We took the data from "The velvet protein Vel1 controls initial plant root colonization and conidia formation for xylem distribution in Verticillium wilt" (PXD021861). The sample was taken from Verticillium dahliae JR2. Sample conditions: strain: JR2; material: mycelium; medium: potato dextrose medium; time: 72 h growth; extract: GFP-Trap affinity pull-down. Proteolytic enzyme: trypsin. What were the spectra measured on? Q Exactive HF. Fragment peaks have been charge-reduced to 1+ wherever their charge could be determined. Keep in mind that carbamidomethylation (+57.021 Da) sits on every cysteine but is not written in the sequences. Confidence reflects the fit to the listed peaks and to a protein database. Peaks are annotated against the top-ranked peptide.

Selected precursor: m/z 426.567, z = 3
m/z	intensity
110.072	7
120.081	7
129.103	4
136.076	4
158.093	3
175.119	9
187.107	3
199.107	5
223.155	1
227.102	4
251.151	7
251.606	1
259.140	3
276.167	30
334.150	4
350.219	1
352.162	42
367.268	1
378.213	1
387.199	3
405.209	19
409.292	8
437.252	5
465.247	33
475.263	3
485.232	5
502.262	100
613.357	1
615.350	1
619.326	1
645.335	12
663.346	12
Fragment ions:
- y1, 175.12
- y2, 276.17
- y3, 405.21
- y4, 502.26
- y5, 615.35
- b3, 352.16
- b4, 465.25
- b6, 663.35
- y1-NH3, 158.09
- y2-NH3, 259.14
- y3-H2O, 387.20
- y4-NH3, 485.23
- b3-H2O, 334.15
- b6-H2O, 645.34
- a2, 187.11
- a4, 437.25
- int(PT), 199.11
- int(HL-CO), 223.16
- int(PE), 227.10
- int(HL), 251.15
- int(VHL), 350.22
- Imm-H, 110.07
Suggested sequence: DVHLPTLPETR, firm
Theoretical neutral mass: 1276.6776 Da; Share of listed intensity explained: 91%; Cleavages seen: 7 of 10; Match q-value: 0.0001; Observed mass: 1276.679 Da; Residues whose order the peaks leave open: D1-H3, P5-T6